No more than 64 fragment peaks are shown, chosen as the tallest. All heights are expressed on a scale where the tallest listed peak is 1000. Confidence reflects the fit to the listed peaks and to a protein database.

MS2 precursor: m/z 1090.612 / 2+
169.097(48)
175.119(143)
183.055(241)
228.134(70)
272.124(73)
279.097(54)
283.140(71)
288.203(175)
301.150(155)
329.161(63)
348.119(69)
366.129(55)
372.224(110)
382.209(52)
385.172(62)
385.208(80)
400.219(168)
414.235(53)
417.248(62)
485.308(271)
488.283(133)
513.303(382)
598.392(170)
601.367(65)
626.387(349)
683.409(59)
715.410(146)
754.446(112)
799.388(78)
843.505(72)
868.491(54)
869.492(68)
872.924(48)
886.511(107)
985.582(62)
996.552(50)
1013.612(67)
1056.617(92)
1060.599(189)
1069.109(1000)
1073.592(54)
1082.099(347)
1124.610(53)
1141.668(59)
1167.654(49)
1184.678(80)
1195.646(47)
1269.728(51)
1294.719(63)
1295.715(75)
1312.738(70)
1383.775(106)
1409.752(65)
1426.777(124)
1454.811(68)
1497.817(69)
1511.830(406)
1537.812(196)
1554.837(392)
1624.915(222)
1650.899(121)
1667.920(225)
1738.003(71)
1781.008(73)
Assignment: KGDVIVGANQQAIK(carb)NIAELR
Assignment confidence: 0.75
Other possibilities: KGDVIVGAQNQAIK(carb)NIAELR, 0.15
These differ by one swap of neighbours.
Peak assignments (first sequence): 1511.830 = y13; 513.303 = b5; 1082.099 = precursor-NH3++; 485.308 = a5; 1667.920 = y15; 288.203 = y2; 400.219 = b4; 301.150 = b3; 715.410 = y6; 175.119 = y1; 488.283 = y4; 1650.899 = y15-NH3; 372.224 = a4; 886.511 = y7; 385.208 = int(GDVI); 1295.715 = b13 isotope; 272.124 = int(GDV); 1781.008 = y16; 283.140 = b3-H2O; 228.134 = int(VGA); 869.492 = y7-NH3; 601.367 = y5; 1294.719 = b13; 417.248 = y3; 382.209 = b4-H2O; 169.097 = b2-NH3

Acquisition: Proteins were proteolysed with trypsin. Instrument: Q Exactive HF (fragmentation by HCD).